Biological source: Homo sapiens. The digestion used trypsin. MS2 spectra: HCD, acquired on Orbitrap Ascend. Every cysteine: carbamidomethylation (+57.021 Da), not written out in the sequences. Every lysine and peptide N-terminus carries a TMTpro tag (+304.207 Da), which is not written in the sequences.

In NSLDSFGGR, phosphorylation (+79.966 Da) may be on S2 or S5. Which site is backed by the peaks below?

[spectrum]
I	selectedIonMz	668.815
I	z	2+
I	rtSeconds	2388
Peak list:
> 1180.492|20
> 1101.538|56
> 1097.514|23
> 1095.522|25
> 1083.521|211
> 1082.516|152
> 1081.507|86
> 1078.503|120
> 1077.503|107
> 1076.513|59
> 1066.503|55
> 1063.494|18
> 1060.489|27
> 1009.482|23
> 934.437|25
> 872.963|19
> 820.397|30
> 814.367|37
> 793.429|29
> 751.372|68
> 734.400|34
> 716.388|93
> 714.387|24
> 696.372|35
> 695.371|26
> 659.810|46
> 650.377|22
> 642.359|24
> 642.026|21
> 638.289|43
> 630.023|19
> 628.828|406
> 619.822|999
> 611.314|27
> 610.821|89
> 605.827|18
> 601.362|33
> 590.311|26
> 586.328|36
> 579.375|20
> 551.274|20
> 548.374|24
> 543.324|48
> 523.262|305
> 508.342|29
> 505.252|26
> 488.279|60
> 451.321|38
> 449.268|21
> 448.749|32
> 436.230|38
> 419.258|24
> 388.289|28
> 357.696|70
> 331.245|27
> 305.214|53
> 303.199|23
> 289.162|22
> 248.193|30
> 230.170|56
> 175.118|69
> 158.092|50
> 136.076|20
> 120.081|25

The residue carrying it is S2: NS[Phospho]LDSFGGR. The ions y5 at 523.262, y6 at 638.289 and y7 at 751.372 fit S2 and not S5.

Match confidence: 99%
Assigned peaks: y1 (175.118) | y3 (289.162) | y4 (436.230) | y5 (523.262) | y6 (638.289) | y7 (751.372) | b1 (419.258) | b4 (814.367) | y1-NH3 (158.092) | y5-H2O (505.252) | y8-H3PO4 (820.397) | b2-H3PO4 (488.279) | b3-H3PO4 (601.362) | b4-H3PO4 (716.388) | prec-H3PO4²⁺ (619.822) | prec-H2O²⁺ (659.810) | Imm-F (120.081) | cleaved tag (305.214)